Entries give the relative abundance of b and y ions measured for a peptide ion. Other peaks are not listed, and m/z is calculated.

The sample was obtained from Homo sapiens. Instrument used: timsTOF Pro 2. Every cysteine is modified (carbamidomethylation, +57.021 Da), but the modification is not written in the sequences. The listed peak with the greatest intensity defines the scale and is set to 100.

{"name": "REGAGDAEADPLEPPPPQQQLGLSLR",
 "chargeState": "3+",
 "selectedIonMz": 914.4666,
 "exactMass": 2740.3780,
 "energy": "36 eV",
 "data": {"545.341": [47, "y5"],"618.857": [59, "y11^2+"],"656.294": [53, "b13^2+"],"657.295": [29, "b7"],"667.383": [16, "y12^2+"],"704.821": [82, "b14^2+"],"715.909": [100, "y13^2+"],"780.431": [69, "y14^2+"],"972.402": [40, "b10"],"1236.706": [15, "y11"],"1311.581": [31, "b13"]}}

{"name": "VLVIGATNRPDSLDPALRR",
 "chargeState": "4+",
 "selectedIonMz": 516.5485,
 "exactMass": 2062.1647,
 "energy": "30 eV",
 "data": {"213.160": [46, "b2"],"306.701": [100, "y5^2+"],"444.304": [22, "y3"],"515.341": [23, "y4"],"553.371": [12, "b6"],"570.312": [53, "y10^2+"],"612.394": [38, "y5"],"726.396": [18, "b14^2+"],"755.908": [54, "y13^2+"],"791.426": [17, "y14^2+"],"819.937": [68, "y15^2+"],"876.479": [42, "y16^2+"],"927.537": [21, "y8"]}}

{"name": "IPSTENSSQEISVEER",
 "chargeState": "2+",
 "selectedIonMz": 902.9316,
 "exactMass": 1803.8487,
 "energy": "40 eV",
 "data": {"304.162": [62, "y2"],"399.224": [33, "b4"],"619.305": [100, "y5"],"642.309": [54, "b6"],"732.389": [27, "y6"],"944.432": [51, "b9"],"989.490": [57, "y8"],"1073.475": [13, "b10"],"1163.554": [13, "y10"],"1186.559": [70, "b11"],"1277.597": [39, "y11"],"1507.687": [56, "y13"]}}

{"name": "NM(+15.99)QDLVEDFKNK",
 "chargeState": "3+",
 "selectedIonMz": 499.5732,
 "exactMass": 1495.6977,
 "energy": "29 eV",
 "data": {"261.156": [52, "y2"],"262.086": [65, "b2"],"440.232": [100, "y7^2+"],"536.319": [98, "y4"],"618.255": [58, "b5"],"618.317": [52, "y10^2+"],"651.346": [32, "y5"],"780.389": [49, "y6"],"879.457": [29, "y7"]}}

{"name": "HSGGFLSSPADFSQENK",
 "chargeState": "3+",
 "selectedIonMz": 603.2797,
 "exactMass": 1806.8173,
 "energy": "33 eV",
 "data": {"261.156": [12, "y2"],"339.141": [6, "b4"],"390.198": [38, "y3"],"486.210": [100, "b5"],"518.241": [35, "y9^2+"],"518.257": [14, "y4"],"561.757": [40, "y10^2+"],"599.294": [44, "b6"],"605.273": [30, "y11^2+"],"605.289": [36, "y5"],"686.326": [33, "b7"],"752.357": [39, "y6"],"773.358": [22, "b8"],"774.342": [34, "b15^2+"],"867.384": [26, "y7"],"870.410": [22, "b9"],"938.421": [36, "y8"],"941.448": [14, "b10"],"1035.474": [28, "y9"],"1056.474": [19, "b11"],"1122.506": [10, "y10"],"1209.538": [14, "y11"]}}

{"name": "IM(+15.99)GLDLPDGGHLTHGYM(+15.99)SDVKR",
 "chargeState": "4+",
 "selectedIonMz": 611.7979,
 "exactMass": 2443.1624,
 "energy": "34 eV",
 "data": {"261.127": [76, "b2"],"318.148": [44, "b3"],"402.282": [70, "y3"],"431.232": [36, "b4"],"517.309": [26, "y4"],"546.259": [53, "b5"],"604.341": [34, "y5"],"605.288": [16, "y10^2+"],"659.343": [44, "b6"],"661.830": [100, "y11^2+"],"737.361": [57, "b14^2+"],"751.377": [42, "y6"],"787.381": [42, "y14^2+"],"844.894": [55, "y15^2+"],"893.420": [51, "y16^2+"],"914.440": [42, "y7"],"949.963": [54, "y17^2+"],"971.461": [33, "y8"],"1007.476": [8, "y18^2+"],"1064.018": [75, "y19^2+"],"1209.568": [52, "y10"]}}

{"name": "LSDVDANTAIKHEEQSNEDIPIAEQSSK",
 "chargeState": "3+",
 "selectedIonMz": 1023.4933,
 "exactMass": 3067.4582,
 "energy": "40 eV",
 "data": {"321.177": [100, "y3"],"415.219": [77, "b4"],"859.452": [93, "y8"],"972.536": [39, "y9"],"1000.495": [66, "b10"],"1091.535": [67, "y19^2+"],"1270.117": [6, "y23^2+"],"1434.678": [35, "y26^2+"]}}

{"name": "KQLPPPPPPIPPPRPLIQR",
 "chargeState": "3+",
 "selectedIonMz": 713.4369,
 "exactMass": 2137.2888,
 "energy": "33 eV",
 "data": {"370.245": [87, "b3"],"661.403": [51, "b6"],"739.454": [68, "y13^2+"],"787.980": [100, "y14^2+"],"836.506": [69, "y15^2+"],"885.033": [59, "y16^2+"],"941.575": [94, "y17^2+"],"1477.900": [43, "y13"]}}

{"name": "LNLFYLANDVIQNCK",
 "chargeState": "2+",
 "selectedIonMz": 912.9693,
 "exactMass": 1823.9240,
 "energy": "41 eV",
 "data": {"228.134": [71, "b2"],"341.218": [61, "b3"],"421.186": [73, "y3"],"488.287": [65, "b4"],"549.245": [65, "y4"],"651.350": [100, "b5"],"662.329": [44, "y5"],"764.434": [49, "b6"],"835.471": [42, "b7"],"876.424": [46, "y7"],"949.514": [42, "b8"],"990.467": [54, "y8"],"1061.504": [57, "y9"],"1174.589": [53, "y10"],"1337.652": [36, "y11"]}}

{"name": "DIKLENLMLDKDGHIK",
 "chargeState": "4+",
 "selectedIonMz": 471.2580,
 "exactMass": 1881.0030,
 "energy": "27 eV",
 "data": {"463.259": [100, "y8^2+"],"470.297": [53, "b4"],"569.304": [68, "y5"],"599.340": [62, "b5"],"657.360": [55, "b11^2+"],"697.399": [41, "y6"],"713.383": [46, "b6"],"826.467": [31, "b7"],"925.510": [56, "y8"]}}

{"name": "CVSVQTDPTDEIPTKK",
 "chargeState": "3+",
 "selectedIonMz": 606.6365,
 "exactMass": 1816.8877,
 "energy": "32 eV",
 "data": {"260.106": [37, "b2"],"275.208": [27, "y2"],"347.138": [28, "b3"],"415.735": [31, "y7^2+"],"446.207": [25, "b4"],"473.308": [100, "y4"],"514.785": [78, "y9^2+"],"572.298": [29, "y10^2+"],"574.265": [25, "b5"],"586.392": [22, "y5"],"622.822": [38, "y11^2+"],"675.313": [19, "b6"],"686.851": [38, "y12^2+"],"715.435": [35, "y6"],"736.386": [35, "y13^2+"],"779.902": [35, "y14^2+"],"790.340": [29, "b7"],"829.436": [25, "y15^2+"],"830.462": [52, "y7"],"931.509": [49, "y8"],"1028.562": [50, "y9"],"1143.589": [16, "y10"],"1244.637": [14, "y11"]}}

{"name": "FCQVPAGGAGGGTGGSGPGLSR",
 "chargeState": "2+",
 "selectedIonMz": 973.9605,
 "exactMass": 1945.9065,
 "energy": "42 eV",
 "data": {"262.151": [19, "y2"],"436.165": [100, "b3"],"535.233": [39, "b4"],"586.331": [61, "y6"],"703.323": [62, "b6"],"888.403": [59, "b9"],"1412.688": [47, "y18"]}}